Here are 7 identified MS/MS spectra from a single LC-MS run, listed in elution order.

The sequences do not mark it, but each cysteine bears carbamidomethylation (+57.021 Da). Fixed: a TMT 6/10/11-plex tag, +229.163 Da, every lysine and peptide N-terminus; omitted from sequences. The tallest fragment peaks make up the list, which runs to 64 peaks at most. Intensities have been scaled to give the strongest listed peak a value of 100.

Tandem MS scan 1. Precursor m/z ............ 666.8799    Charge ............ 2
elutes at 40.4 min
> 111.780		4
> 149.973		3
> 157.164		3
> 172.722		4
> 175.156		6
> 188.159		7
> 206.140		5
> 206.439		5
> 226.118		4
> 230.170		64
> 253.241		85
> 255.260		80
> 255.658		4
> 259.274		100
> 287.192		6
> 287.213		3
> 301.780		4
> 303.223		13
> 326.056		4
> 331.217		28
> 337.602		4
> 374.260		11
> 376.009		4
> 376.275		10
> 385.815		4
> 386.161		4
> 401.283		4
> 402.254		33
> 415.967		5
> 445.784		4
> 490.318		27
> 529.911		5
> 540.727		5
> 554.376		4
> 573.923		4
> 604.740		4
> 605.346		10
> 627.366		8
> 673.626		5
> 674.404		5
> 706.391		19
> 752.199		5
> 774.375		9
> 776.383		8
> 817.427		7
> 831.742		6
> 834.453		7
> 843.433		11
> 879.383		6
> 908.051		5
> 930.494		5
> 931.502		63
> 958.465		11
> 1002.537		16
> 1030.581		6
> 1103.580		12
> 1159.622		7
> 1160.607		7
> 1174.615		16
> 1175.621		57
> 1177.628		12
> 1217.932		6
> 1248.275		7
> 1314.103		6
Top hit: TAPQTDNK
Probability: 99%
Could also be: none close
Share of listed intensity explained: 36%
Labelled peaks: 230.170 -> cleaved tag, 303.223 -> a1, 331.217 -> b1, 374.260 -> a2, 376.275 -> y1, 402.254 -> b2, 490.318 -> y2, 605.346 -> y3, 627.366 -> b4, 706.391 -> y4, 817.427 -> y5-17, 834.453 -> y5, 843.433 -> b6, 931.502 -> y6, 1002.537 -> y7

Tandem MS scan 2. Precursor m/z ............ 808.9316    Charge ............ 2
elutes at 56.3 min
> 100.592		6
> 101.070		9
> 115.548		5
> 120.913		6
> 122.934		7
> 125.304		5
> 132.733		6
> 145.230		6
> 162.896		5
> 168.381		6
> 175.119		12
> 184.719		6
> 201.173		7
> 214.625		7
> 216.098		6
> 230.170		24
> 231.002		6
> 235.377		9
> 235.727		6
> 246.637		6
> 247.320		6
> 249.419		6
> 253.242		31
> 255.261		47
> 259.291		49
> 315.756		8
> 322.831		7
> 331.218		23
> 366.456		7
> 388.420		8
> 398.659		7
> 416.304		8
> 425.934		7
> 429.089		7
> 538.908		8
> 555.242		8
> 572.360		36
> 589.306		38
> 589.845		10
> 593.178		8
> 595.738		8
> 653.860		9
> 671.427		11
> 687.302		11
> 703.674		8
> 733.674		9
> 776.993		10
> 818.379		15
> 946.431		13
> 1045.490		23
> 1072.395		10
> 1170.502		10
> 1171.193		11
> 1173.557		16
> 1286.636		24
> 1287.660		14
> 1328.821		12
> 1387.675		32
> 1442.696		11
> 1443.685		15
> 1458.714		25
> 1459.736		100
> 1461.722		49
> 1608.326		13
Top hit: TLQVQNDQASQR
Probability: 99%
Could also be: none close
Share of listed intensity explained: 28%
Labelled peaks: 101.070 -> immonium Q, 175.119 -> y1, 230.170 -> cleaved tag, 331.218 -> b1, 416.304 -> a2, 572.360 -> b3, 589.306 -> y5, 671.427 -> b4, 687.302 -> y6-17, 818.379 -> y7, 946.431 -> y8, 1045.490 -> y9, 1173.557 -> y10, 1286.636 -> y11

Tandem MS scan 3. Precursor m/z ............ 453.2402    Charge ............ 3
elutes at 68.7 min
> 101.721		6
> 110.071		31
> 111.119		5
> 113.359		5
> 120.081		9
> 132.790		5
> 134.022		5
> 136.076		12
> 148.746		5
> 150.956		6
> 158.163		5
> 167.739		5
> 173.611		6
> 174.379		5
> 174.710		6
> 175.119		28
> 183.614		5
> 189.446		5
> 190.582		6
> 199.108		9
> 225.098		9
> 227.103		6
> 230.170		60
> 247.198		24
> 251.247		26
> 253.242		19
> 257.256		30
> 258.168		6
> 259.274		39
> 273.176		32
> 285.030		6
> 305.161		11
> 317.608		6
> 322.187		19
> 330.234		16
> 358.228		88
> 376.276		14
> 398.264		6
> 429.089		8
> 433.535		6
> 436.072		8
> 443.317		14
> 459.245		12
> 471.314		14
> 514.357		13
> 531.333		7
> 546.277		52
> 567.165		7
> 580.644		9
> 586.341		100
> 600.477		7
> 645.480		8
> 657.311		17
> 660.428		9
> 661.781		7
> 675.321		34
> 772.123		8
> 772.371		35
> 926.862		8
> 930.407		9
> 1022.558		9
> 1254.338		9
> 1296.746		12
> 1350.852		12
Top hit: QIDPESHFR
Probability: 99%
Could also be: none close
Share of listed intensity explained: 55%
Labelled peaks: 110.071 -> immonium H, 120.081 -> immonium F, 175.119 -> y1, 199.108 -> internal PE-28, 225.098 -> internal SH, 227.103 -> internal PE, 230.170 -> cleaved tag, 305.161 -> y2-17, 322.187 -> y2, 330.234 -> a1, 358.228 -> b1, 443.317 -> a2, 459.245 -> y3, 471.314 -> b2, 546.277 -> y4, 586.341 -> b3, 657.311 -> y5-18, 675.321 -> y5, 772.371 -> y6

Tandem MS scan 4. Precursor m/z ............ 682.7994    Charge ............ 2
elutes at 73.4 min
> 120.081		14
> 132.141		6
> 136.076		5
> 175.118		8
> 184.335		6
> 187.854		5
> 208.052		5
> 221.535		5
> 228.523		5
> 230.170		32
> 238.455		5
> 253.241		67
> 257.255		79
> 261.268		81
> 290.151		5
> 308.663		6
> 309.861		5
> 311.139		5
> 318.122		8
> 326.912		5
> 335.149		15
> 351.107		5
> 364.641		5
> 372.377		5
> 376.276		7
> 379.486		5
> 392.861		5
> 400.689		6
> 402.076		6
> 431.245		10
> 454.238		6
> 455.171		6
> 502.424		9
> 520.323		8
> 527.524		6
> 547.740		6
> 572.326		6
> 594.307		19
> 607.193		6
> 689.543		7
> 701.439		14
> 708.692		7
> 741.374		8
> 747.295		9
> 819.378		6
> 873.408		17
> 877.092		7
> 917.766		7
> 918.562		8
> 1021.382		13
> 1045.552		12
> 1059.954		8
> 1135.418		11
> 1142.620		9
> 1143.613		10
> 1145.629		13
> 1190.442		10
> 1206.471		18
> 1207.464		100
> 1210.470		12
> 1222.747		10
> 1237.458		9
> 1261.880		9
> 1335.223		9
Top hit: NSYFCECR
Probability: 90%
Could also be: none close
Share of listed intensity explained: 16%
Labelled peaks: 120.081 -> immonium F, 136.076 -> immonium Y, 175.118 -> y1, 230.170 -> cleaved tag, 318.122 -> y2-17, 335.149 -> y2, 431.245 -> b2, 594.307 -> b3, 607.193 -> y4-17, 741.374 -> b4, 1021.382 -> y7

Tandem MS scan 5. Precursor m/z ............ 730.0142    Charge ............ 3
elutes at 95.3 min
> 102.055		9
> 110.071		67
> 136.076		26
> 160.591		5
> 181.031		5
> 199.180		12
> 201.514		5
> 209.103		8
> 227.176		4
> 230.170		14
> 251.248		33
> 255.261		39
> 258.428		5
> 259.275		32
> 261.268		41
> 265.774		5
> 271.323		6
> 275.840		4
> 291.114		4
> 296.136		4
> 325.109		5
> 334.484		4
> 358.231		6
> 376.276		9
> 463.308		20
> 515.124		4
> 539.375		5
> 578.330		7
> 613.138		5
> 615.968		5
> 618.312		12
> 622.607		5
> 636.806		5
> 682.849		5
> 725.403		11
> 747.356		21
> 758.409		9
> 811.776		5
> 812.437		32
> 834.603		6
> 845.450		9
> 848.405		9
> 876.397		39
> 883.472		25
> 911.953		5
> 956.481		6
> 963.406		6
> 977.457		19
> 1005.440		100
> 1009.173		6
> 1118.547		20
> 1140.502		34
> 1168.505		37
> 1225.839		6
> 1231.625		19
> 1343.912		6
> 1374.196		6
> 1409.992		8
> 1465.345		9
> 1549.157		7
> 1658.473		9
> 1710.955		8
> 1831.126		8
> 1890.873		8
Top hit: QMEEEEYHASFDSK
Probability: 99%
Could also be: none close
Share of listed intensity explained: 54%
Labelled peaks: 102.055 -> immonium E, 110.071 -> immonium H, 136.076 -> immonium Y, 209.103 -> internal HA, 230.170 -> cleaved tag, 296.136 -> internal HAS, 358.231 -> b1, 376.276 -> y1, 463.308 -> y2, 578.330 -> y3, 618.312 -> b3, 725.403 -> y4, 747.356 -> b4, 812.437 -> y5, 848.405 -> a5, 876.397 -> b5, 883.472 -> y6, 1005.440 -> b6, 1140.502 -> a7, 1168.505 -> b7

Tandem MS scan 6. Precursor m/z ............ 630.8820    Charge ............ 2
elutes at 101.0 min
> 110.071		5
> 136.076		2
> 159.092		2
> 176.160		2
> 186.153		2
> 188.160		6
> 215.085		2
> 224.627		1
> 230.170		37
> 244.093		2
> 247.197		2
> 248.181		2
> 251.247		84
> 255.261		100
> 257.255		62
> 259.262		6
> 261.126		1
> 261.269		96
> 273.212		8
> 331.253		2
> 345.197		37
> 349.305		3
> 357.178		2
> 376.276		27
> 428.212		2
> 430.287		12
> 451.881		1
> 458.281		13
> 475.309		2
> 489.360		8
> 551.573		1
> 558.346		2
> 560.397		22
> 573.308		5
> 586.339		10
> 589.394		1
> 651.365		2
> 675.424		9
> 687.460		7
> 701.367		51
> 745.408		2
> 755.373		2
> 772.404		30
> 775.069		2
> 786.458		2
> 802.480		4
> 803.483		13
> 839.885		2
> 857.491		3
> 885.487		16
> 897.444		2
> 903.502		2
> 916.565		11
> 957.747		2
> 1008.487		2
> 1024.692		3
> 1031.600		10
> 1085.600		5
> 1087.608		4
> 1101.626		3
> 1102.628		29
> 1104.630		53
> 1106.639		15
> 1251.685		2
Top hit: DIQDAIK
Probability: 99%
Could also be: none close
Share of listed intensity explained: 36%
Labelled peaks: 230.170 -> cleaved tag, 345.197 -> b1, 357.178 -> internal IQD, 376.276 -> y1, 428.212 -> internal IQDA, 430.287 -> a2, 458.281 -> b2, 489.360 -> y2, 558.346 -> a3, 560.397 -> y3, 586.339 -> b3, 675.424 -> y4, 701.367 -> b4, 755.373 -> b5-17, 772.404 -> b5, 786.458 -> y5-17, 803.483 -> y5, 857.491 -> a6, 885.487 -> b6, 916.565 -> y6

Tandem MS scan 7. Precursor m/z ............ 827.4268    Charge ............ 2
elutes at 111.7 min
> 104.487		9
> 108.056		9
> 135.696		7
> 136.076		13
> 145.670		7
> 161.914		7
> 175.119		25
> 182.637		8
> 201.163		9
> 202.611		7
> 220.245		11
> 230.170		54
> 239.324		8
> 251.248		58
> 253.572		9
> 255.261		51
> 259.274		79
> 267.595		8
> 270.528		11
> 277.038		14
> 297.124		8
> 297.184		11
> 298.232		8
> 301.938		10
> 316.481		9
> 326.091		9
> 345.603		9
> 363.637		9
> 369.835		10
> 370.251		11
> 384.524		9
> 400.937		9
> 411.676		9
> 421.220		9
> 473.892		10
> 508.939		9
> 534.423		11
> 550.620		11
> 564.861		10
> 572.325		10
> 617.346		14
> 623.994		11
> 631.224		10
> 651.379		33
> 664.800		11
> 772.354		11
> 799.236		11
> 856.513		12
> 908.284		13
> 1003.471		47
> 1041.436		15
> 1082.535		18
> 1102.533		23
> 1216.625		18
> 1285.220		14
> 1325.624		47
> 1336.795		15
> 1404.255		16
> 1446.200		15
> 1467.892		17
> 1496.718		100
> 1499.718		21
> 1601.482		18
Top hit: VGGEGCVDVIYTR
Probability: 90%
Could also be: none close
Share of listed intensity explained: 25%
Labelled peaks: 136.076 -> immonium Y, 175.119 -> y1, 230.170 -> cleaved tag, 421.220 -> y3-18, 572.325 -> b4, 651.379 -> y5, 1003.471 -> b8, 1082.535 -> y9, 1102.533 -> b9, 1325.624 -> y12

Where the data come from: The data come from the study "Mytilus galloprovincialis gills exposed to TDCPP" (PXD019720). The origin of the sample is Mytilus galloprovincialis. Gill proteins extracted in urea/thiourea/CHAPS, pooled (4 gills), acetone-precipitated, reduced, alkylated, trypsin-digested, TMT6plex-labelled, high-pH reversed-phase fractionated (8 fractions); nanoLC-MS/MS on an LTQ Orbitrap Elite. Sample details: run type: fraction series; material: gills; mixed conditions: control, solvent control (acetone) and TDCPP 10 µg/L at 7 and 28 days; extract: high pH reversed-phase peptide fraction; fraction: fraction 3. Protein cleavage by trypsin. The mass spectrometer used for acquisition was LTQ Orbitrap Elite.